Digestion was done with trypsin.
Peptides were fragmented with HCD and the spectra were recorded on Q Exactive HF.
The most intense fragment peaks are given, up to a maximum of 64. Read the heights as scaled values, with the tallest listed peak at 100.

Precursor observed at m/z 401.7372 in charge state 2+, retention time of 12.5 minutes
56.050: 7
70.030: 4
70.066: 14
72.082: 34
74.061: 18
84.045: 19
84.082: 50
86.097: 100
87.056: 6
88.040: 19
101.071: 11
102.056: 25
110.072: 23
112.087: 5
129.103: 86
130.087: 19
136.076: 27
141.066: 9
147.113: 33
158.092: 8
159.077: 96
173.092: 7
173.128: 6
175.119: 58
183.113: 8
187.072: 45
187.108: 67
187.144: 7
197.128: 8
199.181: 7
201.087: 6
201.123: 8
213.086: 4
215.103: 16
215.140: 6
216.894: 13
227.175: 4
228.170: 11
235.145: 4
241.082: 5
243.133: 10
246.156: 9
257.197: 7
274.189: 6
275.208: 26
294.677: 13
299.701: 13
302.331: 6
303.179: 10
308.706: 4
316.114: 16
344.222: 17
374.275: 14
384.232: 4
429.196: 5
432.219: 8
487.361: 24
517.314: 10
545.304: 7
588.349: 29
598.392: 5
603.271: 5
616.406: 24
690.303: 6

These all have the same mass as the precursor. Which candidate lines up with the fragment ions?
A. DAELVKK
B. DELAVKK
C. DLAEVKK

Result: A, DAELVKK.

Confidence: very strong, 99%
Explained peaks: {"imm(V)": 72.082, "imm(E-H2O)": 84.045, "imm(K-NH3)": 84.082, "imm(L/I)": 86.097, "a1": 88.040, "imm(E)": 102.056, "y1-H2O": 129.103, "y1-NH3": 130.087, "y1": 147.113, "a2": 159.077, "internal AE-CO": 173.092, "b2": 187.072, "internal AE": 201.087, "internal EL-CO": 215.140, "internal VK": 228.170, "internal EL": 243.133, "y2-H2O": 257.197, "y2": 275.208, "y5-H2O²⁺": 299.701, "y5²⁺": 308.706, "b3": 316.114, "y6²⁺": 344.222, "y3": 374.275, "b4": 429.196, "y4": 487.361, "y5-H2O": 598.392, "y5": 616.406}